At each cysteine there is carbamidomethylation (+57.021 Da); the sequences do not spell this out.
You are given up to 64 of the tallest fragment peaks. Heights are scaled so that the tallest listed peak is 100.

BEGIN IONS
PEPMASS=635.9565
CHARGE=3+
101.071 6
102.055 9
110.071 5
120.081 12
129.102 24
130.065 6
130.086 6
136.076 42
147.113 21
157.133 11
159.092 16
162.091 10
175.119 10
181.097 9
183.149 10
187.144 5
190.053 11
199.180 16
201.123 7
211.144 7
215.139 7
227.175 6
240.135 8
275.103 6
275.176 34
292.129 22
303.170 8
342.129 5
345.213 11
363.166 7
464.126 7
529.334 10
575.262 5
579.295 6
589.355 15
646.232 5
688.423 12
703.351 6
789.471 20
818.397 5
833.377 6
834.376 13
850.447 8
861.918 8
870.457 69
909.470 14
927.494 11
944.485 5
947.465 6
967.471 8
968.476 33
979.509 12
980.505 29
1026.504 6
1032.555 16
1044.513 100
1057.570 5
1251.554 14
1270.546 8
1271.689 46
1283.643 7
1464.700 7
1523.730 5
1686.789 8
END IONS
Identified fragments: 870.46 is y8 | 129.10 is y1-H2O | 147.11 is y1 | 190.05 is b1 | 529.33 is y5 | 102.06 is Imm-E | 464.13 is b3 | 130.09 is y1-NH3 | 646.23 is b5-H2O
Best match: (ac)-M(ox)NCSISGEVPEDPVVSK [probable, 90%]
Modified residues: acetylation on the N-terminus and oxidation on M1; Elemental formula: C78H128N20O31S2; Monoisotopic mass: 1904.8496 Da; Matched intensity: 18%; Neutral mass: 1904.848 Da; Residues the ladder does not order: N2-C3, S4-V9, P10-D12, P13-S16

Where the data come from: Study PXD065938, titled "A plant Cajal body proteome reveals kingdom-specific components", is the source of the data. The sample was prepared from Nicotiana benthamiana. Recorded for this sample: material: leaf nuclear fractions and isolated Cajal bodies; extract: fluorescence-activated sorted nuclei and particles, crosslink reversed; method: label-free, Orbitrap Exploris 480, top20 HCD; pooled peak list. Digestion: trypsin. Note that fragments of known charge are reported as if singly charged.